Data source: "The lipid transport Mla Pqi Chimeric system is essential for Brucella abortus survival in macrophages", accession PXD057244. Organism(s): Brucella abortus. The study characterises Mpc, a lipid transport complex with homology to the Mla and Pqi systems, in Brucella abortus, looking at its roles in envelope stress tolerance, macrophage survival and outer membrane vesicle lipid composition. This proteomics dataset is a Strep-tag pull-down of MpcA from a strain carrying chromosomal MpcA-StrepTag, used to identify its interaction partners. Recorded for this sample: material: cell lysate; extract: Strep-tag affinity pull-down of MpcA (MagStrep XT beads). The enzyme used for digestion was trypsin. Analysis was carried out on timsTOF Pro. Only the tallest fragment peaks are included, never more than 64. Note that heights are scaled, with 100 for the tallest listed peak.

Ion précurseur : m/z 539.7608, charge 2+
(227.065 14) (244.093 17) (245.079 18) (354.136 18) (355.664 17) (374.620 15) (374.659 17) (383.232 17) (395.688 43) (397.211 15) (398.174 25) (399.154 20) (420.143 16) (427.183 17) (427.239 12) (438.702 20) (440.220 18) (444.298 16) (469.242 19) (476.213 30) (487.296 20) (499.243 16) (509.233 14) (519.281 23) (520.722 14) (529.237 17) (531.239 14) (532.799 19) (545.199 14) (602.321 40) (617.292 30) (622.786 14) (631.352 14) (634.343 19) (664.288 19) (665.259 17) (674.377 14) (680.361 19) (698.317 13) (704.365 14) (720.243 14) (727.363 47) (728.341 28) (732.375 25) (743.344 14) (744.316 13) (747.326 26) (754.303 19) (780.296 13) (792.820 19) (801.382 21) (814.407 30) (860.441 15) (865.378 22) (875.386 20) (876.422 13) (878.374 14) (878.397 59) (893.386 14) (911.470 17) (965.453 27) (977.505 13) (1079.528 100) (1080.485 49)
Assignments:
487.296  y(5)
634.343  y(6)
878.397  y(8)
814.407  y(8)-CH4SO
427.183  b(4)-H2O
Likeliest peptide: SLDEM(ox)LAGAR (confidence 90%)
Elemental formula: C43H75N13O17S | Monoisotopic mass: 1077.5125 Da | Precursor mass error: -5.0 ppm | Explained intensity: 10% | Bond coverage: 3 of 9 | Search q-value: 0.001 | Organism: Brucella abortus | Precursor neutral mass: 1077.507 Da | Order taken from the database: S1-L2, D3-E4, L6-R10